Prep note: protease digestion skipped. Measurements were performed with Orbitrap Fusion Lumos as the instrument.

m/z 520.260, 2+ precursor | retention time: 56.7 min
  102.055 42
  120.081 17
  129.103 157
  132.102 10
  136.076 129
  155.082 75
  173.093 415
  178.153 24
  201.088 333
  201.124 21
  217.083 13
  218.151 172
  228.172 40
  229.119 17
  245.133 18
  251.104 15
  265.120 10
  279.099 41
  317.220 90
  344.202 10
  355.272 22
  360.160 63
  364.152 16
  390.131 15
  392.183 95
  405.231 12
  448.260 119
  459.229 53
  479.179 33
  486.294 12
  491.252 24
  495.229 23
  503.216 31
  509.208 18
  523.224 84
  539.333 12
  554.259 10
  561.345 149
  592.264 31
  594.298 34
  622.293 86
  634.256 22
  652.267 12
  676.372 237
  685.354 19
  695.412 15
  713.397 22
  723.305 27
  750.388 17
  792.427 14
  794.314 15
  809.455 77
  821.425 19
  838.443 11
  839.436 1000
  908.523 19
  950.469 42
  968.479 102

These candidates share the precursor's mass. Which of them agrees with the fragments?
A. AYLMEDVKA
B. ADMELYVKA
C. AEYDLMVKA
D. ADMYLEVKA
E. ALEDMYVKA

C, that is, AEYDLMVKA. How many b and y ions does each candidate match? 5 for A, 5 for B, 13 for C, 5 for D and 5 for E.

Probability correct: 99%
Fragment matches:
839.44  y7
173.09  a2
201.09  b2
676.37  y6
218.15  y2
561.35  y5
136.08  imm Y
448.26  y4
968.48  y8
392.18  YDL internal
317.22  y3
523.22  YDLM internal
360.16  DLM internal
459.23  DLMV internal
950.47  b8
102.06  imm E
279.10  YD internal
228.17  VK internal
479.18  b4
592.26  b5
723.31  b6
201.12  y2-NH3
821.43  y7-H2O
245.13  LM internal
229.12  DL internal
364.15  b3
251.10  YD-CO internal
344.20  LMV internal
Looks chimeric with: KLLPENNVL (2+), giving y1 132.10, b3 355.27, y6 685.35, b6 695.41, b7 809.46, b8 908.52